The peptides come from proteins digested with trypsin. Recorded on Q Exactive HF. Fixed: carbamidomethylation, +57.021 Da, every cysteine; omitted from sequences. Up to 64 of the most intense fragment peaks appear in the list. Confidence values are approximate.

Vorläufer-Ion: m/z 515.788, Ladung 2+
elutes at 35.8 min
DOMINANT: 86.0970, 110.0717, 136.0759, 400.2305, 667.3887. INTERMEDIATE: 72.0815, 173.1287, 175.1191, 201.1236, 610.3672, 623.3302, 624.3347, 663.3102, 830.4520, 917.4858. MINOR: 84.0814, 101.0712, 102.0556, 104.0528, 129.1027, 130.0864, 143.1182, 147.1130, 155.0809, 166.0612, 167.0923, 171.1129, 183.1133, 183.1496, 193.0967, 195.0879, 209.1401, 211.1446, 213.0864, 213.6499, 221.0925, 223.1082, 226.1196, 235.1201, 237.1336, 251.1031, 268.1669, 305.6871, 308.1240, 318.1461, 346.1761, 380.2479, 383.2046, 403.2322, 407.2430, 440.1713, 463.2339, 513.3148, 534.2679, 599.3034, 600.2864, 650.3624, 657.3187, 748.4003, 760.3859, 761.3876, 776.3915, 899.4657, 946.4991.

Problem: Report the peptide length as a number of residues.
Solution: It has 9 residues.

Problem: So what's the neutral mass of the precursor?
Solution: 1029.561 Da; that is (m/z − 1.00728) times 2.

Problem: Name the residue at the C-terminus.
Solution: Arginine (R).

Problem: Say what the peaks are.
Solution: y1 = 175.1191, y3 = 400.2305, y4 = 513.3148, y5 = 610.3672, y5 2+ = 305.6871, y6 = 667.3887, y7 = 830.4520, y8 = 917.4858, b2 = 201.1236, y3-NH3 = 383.2046, y6-NH3 = 650.3624, y8-H2O = 899.4657, b2-H2O = 183.1133, b3-H2O = 346.1761, a2 = 173.1287, int GP = 155.0809, int PL-CO = 183.1496, int YG-CO = 193.0967, int PL = 211.1446, int YG = 221.0925, int SY-CO = 223.1082, int PQ = 226.1196, int SY = 251.1031, int GPL = 268.1669, int SYG = 308.1240, int YGP = 318.1461, immonium L/I = 86.0970, immonium Q = 101.0712, immonium Y = 136.0759

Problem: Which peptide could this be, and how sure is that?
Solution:
  ISYGPLPQR: confident, 99%

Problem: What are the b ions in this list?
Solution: b2.

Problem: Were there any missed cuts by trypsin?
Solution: Count: 0.

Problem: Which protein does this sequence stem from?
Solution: Isocitrate lyase/phosphoenolpyruvate mutase family protein (F6W70_06675, A0AAD3X4D9, Microbacterium maritypicum), residues 221 to 229 (other genes whose proteins hold it: 3).